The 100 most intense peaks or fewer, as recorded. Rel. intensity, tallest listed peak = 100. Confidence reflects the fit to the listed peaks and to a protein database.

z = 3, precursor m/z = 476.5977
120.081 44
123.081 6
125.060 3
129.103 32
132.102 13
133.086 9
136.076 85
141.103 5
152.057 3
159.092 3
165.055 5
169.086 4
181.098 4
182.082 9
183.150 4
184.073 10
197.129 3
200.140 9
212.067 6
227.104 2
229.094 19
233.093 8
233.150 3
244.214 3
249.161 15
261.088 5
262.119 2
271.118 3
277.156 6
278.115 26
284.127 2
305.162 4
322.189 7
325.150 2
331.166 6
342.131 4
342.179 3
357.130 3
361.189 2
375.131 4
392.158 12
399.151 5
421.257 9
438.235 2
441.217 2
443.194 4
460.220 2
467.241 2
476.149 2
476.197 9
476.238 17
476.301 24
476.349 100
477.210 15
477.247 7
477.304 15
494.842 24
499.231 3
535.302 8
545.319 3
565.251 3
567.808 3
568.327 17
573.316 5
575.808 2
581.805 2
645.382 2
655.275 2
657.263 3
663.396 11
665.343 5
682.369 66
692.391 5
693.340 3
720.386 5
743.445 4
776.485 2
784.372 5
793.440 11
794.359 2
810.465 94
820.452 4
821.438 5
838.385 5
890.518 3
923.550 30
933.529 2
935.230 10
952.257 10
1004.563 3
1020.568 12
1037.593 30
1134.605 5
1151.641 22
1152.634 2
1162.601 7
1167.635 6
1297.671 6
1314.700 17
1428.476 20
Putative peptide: IYNNIKNFVRF (99%)
Modifications: none; Share of listed intensity explained: 50%; Bond coverage: 9 of 10; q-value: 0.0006
Fragment matches:
y2	322.189
y3	421.257
y4	568.327
y5	682.369
y6	810.465
y7	923.550
y8	1037.593
y9	1151.641
y10	1314.700
b2	277.156
y2-NH3	305.162
y5-NH3	665.343
y6-NH3	793.440
y8-NH3	1020.568
y9-NH3	1134.605
y9-NH3^2	567.808
y10-NH3	1297.671
a2	249.161
NN internal	229.094
NF internal	262.119
YN internal	278.115
NNI internal	342.179
NFV internal	361.189
YNN internal	392.158
imm(F)	120.081
imm(Y)	136.076
y9 isotope	1152.634

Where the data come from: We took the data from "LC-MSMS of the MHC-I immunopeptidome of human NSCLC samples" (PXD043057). The sample was taken from Homo sapiens. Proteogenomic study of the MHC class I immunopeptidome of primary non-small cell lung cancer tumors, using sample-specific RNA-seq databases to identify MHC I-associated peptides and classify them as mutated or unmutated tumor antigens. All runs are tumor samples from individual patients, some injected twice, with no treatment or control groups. Experimental condition: material: lung tumor tissue; clinical group: non-small cell lung carcinoma; extract: MHC class I immunoprecipitation (W6/32), eluted peptides. Prep note: protease digestion skipped. The mass spectrometer was orbitrap.